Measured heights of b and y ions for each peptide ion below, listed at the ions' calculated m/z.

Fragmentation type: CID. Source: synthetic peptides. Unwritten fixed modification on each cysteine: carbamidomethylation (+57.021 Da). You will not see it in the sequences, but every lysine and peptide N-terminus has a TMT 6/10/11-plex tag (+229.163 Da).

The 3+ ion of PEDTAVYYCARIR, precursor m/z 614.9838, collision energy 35
> 175.119 4.00 = y(1)
> 258.174 2.00 = y(4)^2
> 288.203 7.00 = y(2)
> 327.223 4.00 = b(1)
> 338.190 3.00 = y(5)^2
> 419.721 6.00 = y(6)^2
> 444.304 5.00 = y(3)
> 456.266 16.00 = b(2)
> 501.253 17.00 = y(7)^2
> 515.341 12.00 = y(4)
> 550.787 11.00 = y(8)^2
> 571.292 75.00 = b(3)
> 586.306 27.00 = y(9)^2
> 636.830 100.00 = y(10)^2
> 672.340 15.00 = b(4)
> 675.372 14.00 = y(5)
> 694.343 13.00 = y(11)^2
> 743.377 52.00 = b(5)
> 758.864 7.00 = y(12)^2
> 778.374 75.00 = b(11)^2
> 834.916 50.98 = b(12)^2
> 838.435 6.00 = y(6)
> 842.446 73.00 = b(6)
> 1001.499 5.00 = y(7)
> 1005.509 15.00 = b(7)
> 1100.567 1.00 = y(8)
> 1168.572 2.00 = b(8)

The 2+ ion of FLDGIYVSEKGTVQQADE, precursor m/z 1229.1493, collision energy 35
> 377.239 8.00 = b(1)
> 462.183 3.00 = y(4)
> 490.323 10.00 = b(2)
> 590.242 4.00 = y(5)
> 602.822 1.00 = y(9)^2
> 605.350 100.00 = b(3)
> 662.371 18.99 = b(4)
> 667.344 3.00 = y(10)^2
> 689.310 3.00 = y(6)
> 775.455 22.00 = b(5)
> 790.358 1.00 = y(7)
> 805.963 30.00 = b(10)^2
> 834.474 6.00 = b(11)^2
> 841.925 4.00 = y(13)^2
> 847.379 5.00 = y(8)
> 884.998 17.00 = b(12)^2
> 898.467 3.00 = y(14)^2
> 926.978 4.00 = y(15)^2
> 934.532 31.01 = b(13)^2
> 938.518 27.00 = b(6)
> 984.492 4.00 = y(16)^2
> 998.561 38.99 = b(14)^2
> 1037.587 26.00 = b(7)
> 1041.034 8.00 = y(17)^2
> 1062.591 40.99 = b(15)^2
> 1098.109 6.00 = b(16)^2
> 1124.619 12.00 = b(8)
> 1204.637 16.00 = y(9)
> 1253.661 8.00 = b(9)
> 1333.680 17.00 = y(10)
> 1420.712 23.00 = y(11)
> 1519.780 11.00 = y(12)
> 1610.919 6.00 = b(10)
> 1667.941 3.00 = b(11)
> 1682.844 8.00 = y(13)
> 1768.989 2.00 = b(12)
> 1795.927 1.00 = y(14)
> 1852.949 17.00 = y(15)
> 1868.057 3.00 = b(13)
> 1967.976 3.00 = y(16)
> 1996.116 1.00 = b(14)

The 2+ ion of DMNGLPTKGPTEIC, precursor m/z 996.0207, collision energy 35
> 345.197 16.00 = b(1)
> 476.238 5.00 = b(2)
> 590.281 14.00 = b(3)
> 616.331 2.00 = y(9)^2
> 619.276 6.00 = y(5)
> 647.302 32.01 = b(4)
> 658.376 13.00 = b(8)^2
> 672.873 2.00 = y(10)^2
> 676.297 5.00 = y(6)
> 686.887 11.00 = b(9)^2
> 701.384 3.00 = y(11)^2
> 735.413 6.00 = b(10)^2
> 758.406 2.00 = y(12)^2
> 760.386 71.00 = b(5)
> 785.937 11.00 = b(11)^2
> 823.926 5.00 = y(13)^2
> 850.458 100.00 = b(12)^2
> 857.439 5.00 = b(6)
> 907.000 81.98 = b(13)^2
> 958.487 9.00 = b(7)
> 1033.555 11.00 = y(7)
> 1134.603 5.00 = y(8)
> 1231.655 95.02 = y(9)
> 1315.744 14.00 = b(8)
> 1344.740 5.00 = y(10)
> 1372.766 7.00 = b(9)
> 1401.761 9.00 = y(11)
> 1515.804 5.00 = y(12)
> 1646.844 8.00 = y(13)

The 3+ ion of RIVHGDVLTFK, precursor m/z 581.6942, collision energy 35
> 368.245 5.00 = b(4)^2
> 376.276 12.00 = y(1)
> 396.756 2.00 = b(5)^2
> 418.776 1.00 = y(5)^2
> 454.269 100.00 = b(6)^2
> 499.355 2.00 = b(2)
> 503.803 22.00 = b(7)^2
> 504.800 14.00 = y(7)^2
> 523.344 21.00 = y(2)
> 560.345 32.01 = b(8)^2
> 573.329 4.00 = y(8)^2
> 598.424 2.00 = b(3)
> 610.869 8.00 = b(9)^2
> 624.392 28.00 = y(3)
> 684.404 4.00 = b(10)^2
> 735.483 2.00 = b(4)
> 737.476 14.00 = y(4)
> 792.504 7.00 = b(5)
> 836.544 22.00 = y(5)
> 907.531 1.00 = b(6)
> 951.571 1.00 = y(6)
> 1006.600 2.00 = b(7)
> 1008.593 2.00 = y(7)

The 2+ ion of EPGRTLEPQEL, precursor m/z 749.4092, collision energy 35
> 359.213 5.00 = b(1)
> 442.264 1.00 = b(6)^2
> 486.256 4.00 = y(4)
> 493.269 1.00 = y(8)^2
> 506.785 7.00 = b(7)^2
> 555.311 3.00 = b(8)^2
> 570.306 4.00 = y(10)^2
> 619.341 100.00 = b(9)^2
> 683.862 48.00 = b(10)^2
> 728.383 3.00 = y(6)
> 883.520 2.00 = b(6)
> 1012.562 5.00 = b(7)
> 1139.605 8.00 = y(10)
> 1237.674 2.00 = b(9)

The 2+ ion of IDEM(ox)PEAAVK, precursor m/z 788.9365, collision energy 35
> 343.254 18.99 = b(1)
> 376.276 52.00 = y(1)
> 422.260 2.00 = y(6)^2
> 458.281 100.00 = b(2)
> 475.344 23.00 = y(2)
> 546.381 24.00 = y(3)
> 560.299 2.00 = y(8)^2
> 587.324 62.99 = b(3)
> 617.418 40.99 = y(4)
> 734.359 52.98 = b(4)
> 746.461 10.00 = y(5)
> 843.514 93.02 = y(6)
> 960.455 17.00 = b(6)
> 990.549 27.00 = y(7)
> 1031.492 13.00 = b(7)
> 1102.529 18.99 = b(8)
> 1119.592 38.99 = y(8)
> 1201.597 30.00 = b(9)
> 1234.619 21.00 = y(9)

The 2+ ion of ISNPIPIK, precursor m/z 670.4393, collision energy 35
> 343.254 17.00 = b(1)
> 376.276 22.00 = y(1)
> 430.286 12.00 = b(2)
> 489.360 3.00 = y(2)
> 499.316 3.00 = y(7)^2
> 544.329 40.99 = b(3)
> 586.413 100.00 = y(3)
> 641.382 14.00 = b(4)
> 699.497 4.00 = y(4)
> 754.466 46.00 = b(5)
> 796.549 42.99 = y(5)
> 851.519 2.00 = b(6)
> 910.592 9.00 = y(6)
> 964.603 10.00 = b(7)
> 997.624 23.00 = y(7)

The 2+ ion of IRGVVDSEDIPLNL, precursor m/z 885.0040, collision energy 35
> 343.254 3.00 = b(1)
> 359.229 1.00 = y(3)
> 456.282 37.01 = y(4)
> 499.355 2.00 = b(2)
> 543.311 6.00 = b(8)^2
> 569.366 15.00 = y(5)
> 600.825 85.01 = b(9)^2
> 655.445 5.00 = b(4)
> 657.367 41.99 = b(10)^2
> 684.393 4.00 = y(6)
> 705.893 23.00 = b(11)^2
> 713.880 2.00 = y(13)^2
> 754.514 7.00 = b(5)
> 762.435 23.00 = b(12)^2
> 813.435 3.00 = y(7)
> 819.457 85.01 = b(13)^2
> 869.541 37.99 = b(6)
> 900.467 1.00 = y(8)
> 956.573 2.00 = b(7)
> 1085.615 7.00 = b(8)
> 1200.642 64.99 = b(9)
> 1313.726 100.00 = b(10)
> 1426.754 1.00 = y(13)
> 1523.863 4.00 = b(12)

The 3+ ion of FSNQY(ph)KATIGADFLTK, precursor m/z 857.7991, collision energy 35
> 376.276 14.00 = y(1)
> 377.239 8.00 = b(1)
> 464.271 2.00 = b(2)
> 477.323 10.00 = y(2)
> 490.784 2.00 = y(7)^2
> 547.326 1.00 = y(8)^2
> 578.314 2.00 = b(3)
> 590.407 8.00 = y(3)
> 597.850 8.00 = y(9)^2
> 653.833 5.00 = b(6)^2
> 689.352 11.00 = b(7)^2
> 706.372 2.00 = b(4)
> 737.476 29.00 = y(4)
> 739.876 5.00 = b(8)^2
> 796.418 14.00 = b(9)^2
> 811.998 7.00 = y(11)^2
> 824.929 100.00 = b(10)^2
> 852.503 1.00 = y(5)
> 860.447 1.00 = b(11)^2
> 917.961 40.99 = b(12)^2
> 923.540 8.00 = y(6)
> 933.513 4.00 = y(12)^2
> 980.561 29.00 = y(7)
> 991.495 13.00 = b(13)^2
> 997.542 1.00 = y(13)^2
> 1048.037 11.00 = b(14)^2
> 1054.563 4.00 = y(14)^2
> 1093.646 7.00 = y(8)
> 1098.079 10.00 = y(15)^2
> 1194.693 6.00 = y(9)
> 1265.730 2.00 = y(10)

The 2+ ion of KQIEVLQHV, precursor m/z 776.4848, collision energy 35
> 248.648 2.00 = y(4)^2
> 255.145 10.00 = y(2)
> 383.204 2.00 = y(3)
> 479.310 5.00 = b(4)^2
> 496.288 6.00 = y(4)
> 528.845 11.00 = b(5)^2
> 585.387 18.01 = b(6)^2
> 587.428 5.00 = b(1)
> 595.356 7.00 = y(5)
> 649.416 89.99 = b(7)^2
> 715.487 4.00 = b(2)
> 717.945 100.00 = b(8)^2
> 724.399 3.00 = y(6)
> 828.571 4.00 = b(3)
> 837.483 1.00 = y(7)
> 957.613 11.00 = b(4)
> 965.541 2.00 = y(8)
> 1056.682 15.00 = b(5)
> 1169.766 18.99 = b(6)
> 1297.824 33.01 = b(7)

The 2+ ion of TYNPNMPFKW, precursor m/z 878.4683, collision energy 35
> 331.218 15.00 = b(1)
> 494.281 21.00 = b(2)
> 562.355 15.00 = y(2)
> 574.810 3.00 = y(7)^2
> 608.324 73.00 = b(3)
> 705.377 9.00 = b(4)
> 709.423 5.00 = y(3)
> 713.363 1.00 = y(9)^2
> 776.423 75.00 = b(9)^2
> 806.476 100.00 = y(4)
> 819.420 34.01 = b(5)
> 937.517 22.00 = y(5)
> 950.460 52.98 = b(6)
> 1047.513 2.00 = b(7)
> 1051.560 8.00 = y(6)
> 1148.612 99.02 = y(7)
> 1194.582 9.00 = b(8)
> 1262.655 24.00 = y(8)
> 1425.719 15.00 = y(9)

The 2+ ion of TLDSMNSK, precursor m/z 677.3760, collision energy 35
> 331.218 14.00 = b(1)
> 376.276 10.00 = y(1)
> 444.302 8.00 = b(2)
> 463.308 7.00 = y(2)
> 559.329 98.00 = b(3)
> 577.351 13.00 = y(3)
> 646.361 10.00 = b(4)
> 708.391 9.00 = y(4)
> 777.401 8.00 = b(5)
> 795.423 100.00 = y(5)
> 891.444 7.00 = b(6)
> 910.450 28.00 = y(6)
> 978.476 6.00 = b(7)
> 1023.534 15.00 = y(7)

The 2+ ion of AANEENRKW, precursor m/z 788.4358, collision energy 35
> 301.207 17.04 = b(1)
> 372.244 6.82 = b(2)
> 416.753 10.23 = y(4)^2
> 481.274 3.41 = y(5)^2
> 486.287 20.46 = b(3)
> 507.762 7.95 = b(7)^2
> 545.796 5.68 = y(6)^2
> 562.355 22.73 = y(2)
> 602.817 5.68 = y(7)^2
> 615.330 39.77 = b(4)
> 638.336 10.23 = y(8)^2
> 686.391 100.00 = b(8)^2
> 718.456 10.23 = y(3)
> 744.373 87.50 = b(5)
> 832.499 51.12 = y(4)
> 858.415 6.82 = b(6)
> 961.542 27.27 = y(5)
> 1014.517 15.91 = b(7)
> 1090.584 7.95 = y(6)
> 1204.627 10.23 = y(7)
> 1275.664 12.50 = y(8)